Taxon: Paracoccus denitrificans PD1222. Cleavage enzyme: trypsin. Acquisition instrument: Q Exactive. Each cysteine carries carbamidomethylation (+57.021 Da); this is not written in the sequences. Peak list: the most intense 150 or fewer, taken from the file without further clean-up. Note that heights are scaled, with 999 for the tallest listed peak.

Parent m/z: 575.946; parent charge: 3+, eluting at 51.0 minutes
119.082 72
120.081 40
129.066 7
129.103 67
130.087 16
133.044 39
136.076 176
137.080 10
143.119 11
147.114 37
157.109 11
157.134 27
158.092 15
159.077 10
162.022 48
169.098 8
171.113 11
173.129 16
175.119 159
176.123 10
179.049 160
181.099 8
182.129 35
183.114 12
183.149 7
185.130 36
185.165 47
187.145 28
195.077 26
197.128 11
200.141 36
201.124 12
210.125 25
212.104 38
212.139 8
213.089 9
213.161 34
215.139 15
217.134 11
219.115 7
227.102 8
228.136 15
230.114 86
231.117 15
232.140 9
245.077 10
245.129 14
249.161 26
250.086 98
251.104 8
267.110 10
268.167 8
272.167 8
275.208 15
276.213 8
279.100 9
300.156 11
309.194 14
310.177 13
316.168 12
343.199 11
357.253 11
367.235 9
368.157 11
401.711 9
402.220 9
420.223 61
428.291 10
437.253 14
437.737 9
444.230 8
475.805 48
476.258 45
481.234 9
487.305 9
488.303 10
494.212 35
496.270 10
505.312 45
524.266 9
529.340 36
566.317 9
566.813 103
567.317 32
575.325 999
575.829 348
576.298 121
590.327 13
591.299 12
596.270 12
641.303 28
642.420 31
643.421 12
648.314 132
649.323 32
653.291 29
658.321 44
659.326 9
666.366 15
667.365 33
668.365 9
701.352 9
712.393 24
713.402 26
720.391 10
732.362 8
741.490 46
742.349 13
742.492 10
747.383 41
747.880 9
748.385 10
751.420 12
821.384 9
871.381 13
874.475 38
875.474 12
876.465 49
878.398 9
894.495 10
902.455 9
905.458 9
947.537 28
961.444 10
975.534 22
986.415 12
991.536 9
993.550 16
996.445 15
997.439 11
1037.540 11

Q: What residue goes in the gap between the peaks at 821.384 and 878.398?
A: Gap of 57.014 observed, consistent with residue mass 57.021 for glycine (G).

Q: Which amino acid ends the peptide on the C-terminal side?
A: Arginine, symbol R.

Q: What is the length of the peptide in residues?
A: The peptide has 17 residues.

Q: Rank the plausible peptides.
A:
- TEHLDGPAGTVGDGLMR: confident, 99%

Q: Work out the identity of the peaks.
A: y_1 (175.119) | y_3^2 (210.125) | y_4 (476.258) | y_5 (591.299) | y_6 (648.314) | y_7 (747.383) | y_9 (905.458) | b_3 (368.157) | b_4 (481.234) | b_5 (596.270) | b_6 (653.291) | b_8 (821.384) | b_9 (878.398) | y_1-H2O (157.109) | y_1-NH3 (158.092) | y_3-NH3 (402.220) | y_9-H2O^2 (444.230) | b_2-H2O (213.089) | b_10-H2O (961.444) | y_1 iso1 (176.123) | y_6 iso1 (649.323) | y_7 iso1 (748.385)

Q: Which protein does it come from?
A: Transcriptional regulator, RpiR family (Pden_3797, A1B8L9), residues 177 to 193.